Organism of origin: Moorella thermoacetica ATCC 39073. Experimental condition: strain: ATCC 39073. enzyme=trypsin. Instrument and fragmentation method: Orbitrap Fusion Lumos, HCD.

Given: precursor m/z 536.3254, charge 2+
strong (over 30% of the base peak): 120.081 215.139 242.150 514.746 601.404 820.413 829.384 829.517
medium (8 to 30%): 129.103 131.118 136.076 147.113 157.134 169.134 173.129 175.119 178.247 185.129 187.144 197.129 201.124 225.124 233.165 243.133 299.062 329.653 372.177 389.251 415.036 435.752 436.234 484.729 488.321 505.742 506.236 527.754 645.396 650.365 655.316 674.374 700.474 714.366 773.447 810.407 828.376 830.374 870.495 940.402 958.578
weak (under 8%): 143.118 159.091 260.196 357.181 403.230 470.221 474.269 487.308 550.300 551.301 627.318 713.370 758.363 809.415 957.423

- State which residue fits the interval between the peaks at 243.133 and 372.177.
  The gap amounts to 129.044; the matching residue is glutamate (E) at residue mass 129.043.

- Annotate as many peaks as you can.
  175.119 -> y1 +R; 389.251 -> y3 +IT; 488.321 -> y4 +V; 601.404 -> y5 +L; 700.474 -> y6 +V; 829.517 -> y7 +E; 243.133 -> b2 +LE; 372.177 -> b3 +E; 225.124 -> b2-H2O; 215.139 -> a2

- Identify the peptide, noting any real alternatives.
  {"LEEVLVITR": "firm"}

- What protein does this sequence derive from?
  Cell shape-determining protein MreC (Moth_0538, Q2RL21), residues 266 to 274 (not unique: other genes encoding it, 1).

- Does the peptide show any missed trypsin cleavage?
  No missed cleavages.

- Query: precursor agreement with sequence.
  Expected m/z 536.3241; deviation +2.5 ppm.

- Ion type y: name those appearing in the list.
  y1, y3, y4, y5, y6 and y7.